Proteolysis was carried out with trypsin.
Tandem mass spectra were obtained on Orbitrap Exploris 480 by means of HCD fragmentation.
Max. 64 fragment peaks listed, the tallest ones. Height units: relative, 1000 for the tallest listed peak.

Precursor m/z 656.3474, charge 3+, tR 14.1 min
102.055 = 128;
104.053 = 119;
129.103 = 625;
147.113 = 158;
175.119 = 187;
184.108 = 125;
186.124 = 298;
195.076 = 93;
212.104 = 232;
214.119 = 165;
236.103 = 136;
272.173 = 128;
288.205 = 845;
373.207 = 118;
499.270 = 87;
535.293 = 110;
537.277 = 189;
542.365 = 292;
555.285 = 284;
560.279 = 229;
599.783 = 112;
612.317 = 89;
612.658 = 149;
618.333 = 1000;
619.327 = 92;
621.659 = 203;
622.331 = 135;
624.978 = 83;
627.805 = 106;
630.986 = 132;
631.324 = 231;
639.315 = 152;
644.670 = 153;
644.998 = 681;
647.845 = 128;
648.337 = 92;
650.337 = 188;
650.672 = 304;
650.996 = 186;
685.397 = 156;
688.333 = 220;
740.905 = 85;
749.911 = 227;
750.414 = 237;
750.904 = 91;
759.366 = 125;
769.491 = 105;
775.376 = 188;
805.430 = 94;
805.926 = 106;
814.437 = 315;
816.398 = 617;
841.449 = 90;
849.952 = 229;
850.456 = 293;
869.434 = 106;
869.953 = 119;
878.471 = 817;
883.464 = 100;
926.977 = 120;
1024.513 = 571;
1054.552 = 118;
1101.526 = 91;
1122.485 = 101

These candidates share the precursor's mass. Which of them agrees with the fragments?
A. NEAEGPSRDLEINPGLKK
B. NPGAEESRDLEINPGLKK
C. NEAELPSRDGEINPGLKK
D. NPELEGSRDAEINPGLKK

B fits best. Count of matched b and y ions: 5 for A, 10 for B, 4 for C and 6 for D.

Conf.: 0.99
Peak identities: y17+++ 618.333; y16++ 878.471; y1-H2O 129.103; y14++ 814.437; p-NH3+++ 650.672; y15++ 13C 850.456; y5 542.365; y13++ 13C 750.414; b2 212.104; y15++ 849.952; y13++ 749.911; p-H2O+++ 650.337; y1 147.113; y12++ 685.397; imm E 102.055; a2 184.108; y17++ 926.977; y16-NH3++ 869.953; y14-NH3++ 805.926; y7 769.491; y14-H2O++ 805.430; b2-NH3 195.076; y15-NH3++ 841.449; y13-H2O++ 740.905